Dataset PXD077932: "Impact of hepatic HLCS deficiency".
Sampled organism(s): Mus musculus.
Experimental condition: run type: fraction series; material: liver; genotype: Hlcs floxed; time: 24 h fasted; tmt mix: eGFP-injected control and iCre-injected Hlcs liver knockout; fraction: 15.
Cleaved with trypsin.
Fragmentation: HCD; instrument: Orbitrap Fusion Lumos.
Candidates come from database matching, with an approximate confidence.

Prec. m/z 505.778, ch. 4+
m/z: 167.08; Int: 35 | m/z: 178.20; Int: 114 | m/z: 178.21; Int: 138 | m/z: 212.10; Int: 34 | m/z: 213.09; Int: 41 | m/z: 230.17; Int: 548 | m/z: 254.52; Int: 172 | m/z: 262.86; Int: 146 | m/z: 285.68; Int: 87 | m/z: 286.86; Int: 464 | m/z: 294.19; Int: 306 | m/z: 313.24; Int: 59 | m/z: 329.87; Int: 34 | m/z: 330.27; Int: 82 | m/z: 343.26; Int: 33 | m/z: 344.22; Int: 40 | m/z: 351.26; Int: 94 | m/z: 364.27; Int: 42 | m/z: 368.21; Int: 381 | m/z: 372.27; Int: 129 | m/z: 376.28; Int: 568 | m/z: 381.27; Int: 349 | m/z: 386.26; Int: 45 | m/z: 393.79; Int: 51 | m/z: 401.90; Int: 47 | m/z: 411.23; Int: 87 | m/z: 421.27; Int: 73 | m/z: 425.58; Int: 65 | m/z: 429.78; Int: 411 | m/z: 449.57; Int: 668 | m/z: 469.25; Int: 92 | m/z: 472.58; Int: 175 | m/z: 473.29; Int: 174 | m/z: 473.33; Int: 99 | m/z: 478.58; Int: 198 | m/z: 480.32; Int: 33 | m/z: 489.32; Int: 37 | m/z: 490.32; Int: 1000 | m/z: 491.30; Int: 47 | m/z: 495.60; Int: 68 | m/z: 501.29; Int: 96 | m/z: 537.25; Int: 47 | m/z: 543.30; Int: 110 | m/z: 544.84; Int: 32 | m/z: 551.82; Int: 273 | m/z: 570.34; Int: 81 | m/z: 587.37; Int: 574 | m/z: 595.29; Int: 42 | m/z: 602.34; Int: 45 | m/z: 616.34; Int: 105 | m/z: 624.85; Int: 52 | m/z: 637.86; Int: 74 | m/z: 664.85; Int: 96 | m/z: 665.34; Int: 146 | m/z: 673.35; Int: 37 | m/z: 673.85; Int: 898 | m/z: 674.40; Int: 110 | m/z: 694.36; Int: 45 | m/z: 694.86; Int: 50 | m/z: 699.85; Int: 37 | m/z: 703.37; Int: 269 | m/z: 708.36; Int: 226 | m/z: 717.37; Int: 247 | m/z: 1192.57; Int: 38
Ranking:
  [TMT6plex]-K[TMT6plex]RN[Deamidated]EDEDSPNK[TMT6plex], probability 0.99
Formula: C76[13C]12H145N20[15N]3O30
Calculated mass: 2019.0841 Da
Bonds covered: 9 of 10
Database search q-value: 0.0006
Source protein: Large ribosomal subunit protein eL31 (Rpl31, P62900)
Species: Mus musculus
Observed mass: 2019.083 Da
What each peak is:
m/z: 167.08; Int: 35 <unknown> | m/z: 178.20; Int: 114 <unknown> | m/z: 178.21; Int: 138 <unknown> | m/z: 212.10; Int: 34 <internal PN> | m/z: 213.09; Int: 41 <unknown> | m/z: 230.17; Int: 548 <intact tag> | m/z: 254.52; Int: 172 <unknown> | m/z: 262.86; Int: 146 <unknown> | m/z: 285.68; Int: 87 <y3-NH3++> | m/z: 286.86; Int: 464 <b3+++> | m/z: 294.19; Int: 306 <y3++> | m/z: 313.24; Int: 59 <unknown> | m/z: 329.87; Int: 34 <b4+++> | m/z: 330.27; Int: 82 <unknown> | m/z: 343.26; Int: 33 <unknown> | m/z: 344.22; Int: 40 <unknown> | m/z: 351.26; Int: 94 <unknown> | m/z: 364.27; Int: 42 <unknown> | m/z: 368.21; Int: 381 <b5+++> | m/z: 372.27; Int: 129 <b2++> | m/z: 376.28; Int: 568 <y1> | m/z: 381.27; Int: 349 <unknown> | m/z: 386.26; Int: 45 <unknown> | m/z: 393.79; Int: 51 <unknown> | m/z: 401.90; Int: 47 <unknown> | m/z: 411.23; Int: 87 <b6+++> | m/z: 421.27; Int: 73 <b3-NH3++> | m/z: 425.58; Int: 65 <unknown> | m/z: 429.78; Int: 411 <b3++> | m/z: 449.57; Int: 668 <b7+++> | m/z: 469.25; Int: 92 <unknown> | m/z: 472.58; Int: 175 <unknown> | m/z: 473.29; Int: 174 <y2-NH3> | m/z: 473.33; Int: 99 <unknown> | m/z: 478.58; Int: 198 <b8+++> | m/z: 480.32; Int: 33 <unknown> | m/z: 489.32; Int: 37 <unknown> | m/z: 490.32; Int: 1000 <y2> | m/z: 491.30; Int: 47 <unknown> | m/z: 495.60; Int: 68 <unknown> | m/z: 501.29; Int: 96 <unknown> | m/z: 537.25; Int: 47 <unknown> | m/z: 543.30; Int: 110 <b5-NH3++> | m/z: 544.84; Int: 32 <unknown> | m/z: 551.82; Int: 273 <b5++> | m/z: 570.34; Int: 81 <y3-NH3> | m/z: 587.37; Int: 574 <y3> | m/z: 595.29; Int: 42 <unknown> | m/z: 602.34; Int: 45 <unknown> | m/z: 616.34; Int: 105 <b6++> | m/z: 624.85; Int: 52 <unknown> | m/z: 637.86; Int: 74 <unknown> | m/z: 664.85; Int: 96 <b7-H2O++> | m/z: 665.34; Int: 146 <b7-NH3++> | m/z: 673.35; Int: 37 <unknown> | m/z: 673.85; Int: 898 <b7++> | m/z: 674.40; Int: 110 <y4> | m/z: 694.36; Int: 45 <unknown> | m/z: 694.86; Int: 50 <unknown> | m/z: 699.85; Int: 37 <unknown> | m/z: 703.37; Int: 269 <unknown> | m/z: 708.36; Int: 226 <b8-H2O++> | m/z: 717.37; Int: 247 <b8++> | m/z: 1192.57; Int: 38 <unknown>